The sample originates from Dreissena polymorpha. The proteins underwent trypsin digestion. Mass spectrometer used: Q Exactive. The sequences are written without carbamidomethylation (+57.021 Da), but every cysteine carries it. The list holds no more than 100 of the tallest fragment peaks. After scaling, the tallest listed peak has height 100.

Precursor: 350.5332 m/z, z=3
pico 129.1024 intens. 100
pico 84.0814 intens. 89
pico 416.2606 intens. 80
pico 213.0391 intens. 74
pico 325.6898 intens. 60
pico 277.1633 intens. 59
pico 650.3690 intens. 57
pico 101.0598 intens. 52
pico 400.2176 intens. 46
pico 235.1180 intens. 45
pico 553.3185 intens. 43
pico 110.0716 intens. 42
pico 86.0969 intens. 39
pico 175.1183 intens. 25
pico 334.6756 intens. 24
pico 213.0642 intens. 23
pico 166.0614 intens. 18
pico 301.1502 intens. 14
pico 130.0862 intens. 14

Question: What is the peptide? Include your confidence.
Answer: VGKDPHIQR
Conf.: very strong

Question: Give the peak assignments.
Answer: 175.1183 y1, 416.2606 y3, 553.3185 y4, 277.1633 y4 2+, 650.3690 y5, 325.6898 y5 2+, 400.2176 b4, 129.1024 a2, 235.1180 internal PH, 301.1502 internal GKD, 84.0814 immonium K-NH3, 86.0969 immonium L/I, 110.0716 immonium H

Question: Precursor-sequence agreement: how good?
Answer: The theoretical m/z is 350.5332, which gives an error of 0.0 ppm.

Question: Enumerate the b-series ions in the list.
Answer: b4.